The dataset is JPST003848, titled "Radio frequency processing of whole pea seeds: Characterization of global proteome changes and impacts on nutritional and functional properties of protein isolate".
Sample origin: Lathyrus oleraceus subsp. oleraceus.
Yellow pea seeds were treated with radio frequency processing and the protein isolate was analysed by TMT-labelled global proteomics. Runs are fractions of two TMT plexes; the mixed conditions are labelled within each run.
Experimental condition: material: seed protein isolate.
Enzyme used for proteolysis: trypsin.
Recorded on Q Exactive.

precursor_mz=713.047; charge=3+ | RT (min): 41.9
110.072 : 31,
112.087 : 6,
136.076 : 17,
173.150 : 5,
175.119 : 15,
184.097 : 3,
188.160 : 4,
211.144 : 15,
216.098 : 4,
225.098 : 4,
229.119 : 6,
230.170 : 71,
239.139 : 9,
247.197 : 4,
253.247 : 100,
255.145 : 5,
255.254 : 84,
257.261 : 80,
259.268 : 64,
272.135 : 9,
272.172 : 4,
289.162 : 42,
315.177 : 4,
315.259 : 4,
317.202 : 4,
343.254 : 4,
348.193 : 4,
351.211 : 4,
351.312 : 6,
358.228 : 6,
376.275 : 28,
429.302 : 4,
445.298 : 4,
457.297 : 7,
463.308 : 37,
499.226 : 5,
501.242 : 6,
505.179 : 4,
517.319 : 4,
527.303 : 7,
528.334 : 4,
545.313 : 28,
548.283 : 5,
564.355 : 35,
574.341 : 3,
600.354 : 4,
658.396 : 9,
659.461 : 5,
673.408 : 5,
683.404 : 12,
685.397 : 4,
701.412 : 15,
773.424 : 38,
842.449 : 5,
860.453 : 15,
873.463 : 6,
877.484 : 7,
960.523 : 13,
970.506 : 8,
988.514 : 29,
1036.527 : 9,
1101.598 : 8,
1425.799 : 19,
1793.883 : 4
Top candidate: [TMT6plex]-SK[Succinyl]LDSQIYGDHTSK[TMT6plex] (probable, 90%)
PTMs: a TMT 6/10/11-plex tag on the N-terminus, succinylation on K2 and a TMT 6/10/11-plex tag on K14 | Theoretical neutral mass: 2136.1105 Da | Intensity explained: 43% | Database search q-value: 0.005
Peak assignments: immonium H = 110.07, immonium Y = 136.08, whole tag = 230.17, b1 = 317.20, y4^2+ = 351.21, y1 = 376.28, y2-H2O = 445.30, y2 = 463.31, a2 = 517.32, b2-H2O = 527.30, b2 = 545.31, y3 = 564.36, b3 = 658.40, y4-H2O = 683.40, y4 = 701.41, b4 = 773.42, b5-H2O = 842.45, b5 = 860.45, y6 = 873.46, a6 = 960.52, b6-H2O = 970.51, b6 = 988.51, y7 = 1036.53, b7 = 1101.60